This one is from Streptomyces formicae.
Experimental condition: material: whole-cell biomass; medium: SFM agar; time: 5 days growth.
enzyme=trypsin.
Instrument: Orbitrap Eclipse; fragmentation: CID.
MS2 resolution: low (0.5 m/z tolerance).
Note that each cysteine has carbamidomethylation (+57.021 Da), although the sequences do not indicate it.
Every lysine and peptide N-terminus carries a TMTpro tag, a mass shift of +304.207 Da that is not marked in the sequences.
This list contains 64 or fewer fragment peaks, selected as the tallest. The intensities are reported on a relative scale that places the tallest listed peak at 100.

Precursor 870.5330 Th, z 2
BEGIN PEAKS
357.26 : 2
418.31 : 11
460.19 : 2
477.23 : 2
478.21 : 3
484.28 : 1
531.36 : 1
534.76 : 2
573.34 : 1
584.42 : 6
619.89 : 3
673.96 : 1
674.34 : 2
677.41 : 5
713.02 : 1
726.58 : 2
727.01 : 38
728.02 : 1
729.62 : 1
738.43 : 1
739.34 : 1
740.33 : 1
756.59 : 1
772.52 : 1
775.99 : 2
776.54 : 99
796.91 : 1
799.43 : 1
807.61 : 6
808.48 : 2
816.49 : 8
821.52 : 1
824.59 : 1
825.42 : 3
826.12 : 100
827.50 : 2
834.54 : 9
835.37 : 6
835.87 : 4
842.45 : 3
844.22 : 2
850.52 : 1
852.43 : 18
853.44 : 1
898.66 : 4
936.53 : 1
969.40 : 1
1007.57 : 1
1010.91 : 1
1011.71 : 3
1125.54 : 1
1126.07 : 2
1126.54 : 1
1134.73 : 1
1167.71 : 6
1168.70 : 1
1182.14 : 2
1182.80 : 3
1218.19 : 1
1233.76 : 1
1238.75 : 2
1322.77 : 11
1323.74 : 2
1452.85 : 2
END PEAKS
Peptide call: LPGGGLVLGVADVVVA
Probability: 90%
Mods: only the fixed ones; Molecular formula: C74[13C]7H139N17[15N]2O22; Mass error: -0.2 ppm; Backbone bonds with an ion: 6 of 15; Protein's organism: Streptomyces formicae; Peptide ends: one end was not made by the enzyme
Assignments: b1 418.31, y6 573.34, y9 842.45, b7 898.66, b8 1011.71, b10 1167.71, b11 1238.75, y15 1322.77, y15 isotope 1323.74, b13 1452.85